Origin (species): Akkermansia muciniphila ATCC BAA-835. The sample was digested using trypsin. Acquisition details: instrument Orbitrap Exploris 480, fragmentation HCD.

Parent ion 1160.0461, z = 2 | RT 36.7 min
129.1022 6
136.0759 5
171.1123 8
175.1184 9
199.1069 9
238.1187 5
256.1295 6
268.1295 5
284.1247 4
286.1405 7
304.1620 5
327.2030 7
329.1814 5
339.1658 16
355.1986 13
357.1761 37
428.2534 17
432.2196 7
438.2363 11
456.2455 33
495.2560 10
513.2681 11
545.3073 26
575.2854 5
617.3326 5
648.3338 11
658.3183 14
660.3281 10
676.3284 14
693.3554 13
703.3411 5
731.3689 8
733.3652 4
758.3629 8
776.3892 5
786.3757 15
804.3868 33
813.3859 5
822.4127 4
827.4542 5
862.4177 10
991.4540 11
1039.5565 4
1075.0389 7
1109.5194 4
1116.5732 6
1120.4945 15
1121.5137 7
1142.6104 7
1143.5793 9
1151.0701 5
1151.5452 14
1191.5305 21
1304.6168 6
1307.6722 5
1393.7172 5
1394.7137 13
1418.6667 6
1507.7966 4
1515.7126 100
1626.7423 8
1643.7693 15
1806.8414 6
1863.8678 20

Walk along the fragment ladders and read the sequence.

Precursor neutral mass is 2318.078 Da (m/z 1160.0461, charge state 2+).

Series: y; read from: C-terminus; start: water plus a proton (19.018):
y1 175.1184: +156.1006 = R
y2 304.1620: +129.0436 = E
y3 432.2196: +128.0576 = Q
y4 545.3073: +113.0877 = L/I
y5 660.3281: +115.0208 = D
y6 731.3689: +71.0408 = A
y7 862.4177: +131.0488 = M
y8 991.4540: +129.0363 = E
y9 1120.4945: +129.0405 = E
y10 1191.5305: +71.0360 = A
y11 1304.6168: +113.0863 = L/I
y12 1418.6667: +114.0499 = N
y13 1515.7126: +97.0459 = P
y14 1643.7693: +128.0567 = Q
y15 1806.8414: +163.0721 = Y
y16 1863.8678: +57.0264 = G
The last y ion falls 455.22 short of MH+, which corresponds to a stretch of undetermined residues

b ions read from the N-terminal end; the starting point is a proton (1.007):
b2 199.1069: +198.0996 = perhaps P + T (order unknown)
b3 286.1405: +87.0336 = S
b4 357.1761: +71.0356 = A
b5 456.2455: +99.0694 = V
b6 513.2681: +57.0226 = G
b7 676.3284: +163.0603 = Y
b8 804.3868: +128.0584 = Q

Putting the steps together: (198.0996 Da)SAVGYQPNLAEEMADLQER. This is not a full sequence. I and L are not distinguished.

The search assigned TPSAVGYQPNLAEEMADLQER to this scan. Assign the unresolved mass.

TP accounts for the 198.0996 gap (calc. 198.100).
Its calculated mass is 2318.085 Da, and the precursor gives 2318.078.

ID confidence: 99%
Ion assignments: {"y13": 1515.7126, "b4": 357.1761, "b8": 804.3868, "b5": 456.2455, "y4": 545.3073, "y10": 1191.5305, "y16": 1863.8678, "a5": 428.2534, "b4-H2O": 339.1658, "y9": 1120.4945, "y14": 1643.7693, "b8-H2O": 786.3757, "parent-NH3++": 1151.5452, "b7-H2O": 658.3183, "b7": 676.3284, "int(PSAV)": 355.1986, "a7": 648.3338, "b5-H2O": 438.2363, "y8": 991.4540, "b6": 513.2681, "y7": 862.4177, "b6-H2O": 495.2560, "y5": 660.3281, "b2": 199.1069, "y1": 175.1184, "y6": 731.3689, "a2": 171.1123, "y14-NH3": 1626.7423, "y13++": 758.3629, "b3": 286.1405, "y3": 432.2196, "y11": 1304.6168, "y12": 1418.6667, "int(PSA)": 256.1295, "y15": 1806.8414, "immonium Y": 136.0759, "int(PSA-H2O)": 238.1187, "y14-H2O++": 813.3859, "b3-H2O": 268.1295, "a8": 776.3892, "int(PSAVGY)": 575.2854, "y2": 304.1620, "a4": 329.1814, "y20++": 1109.5194}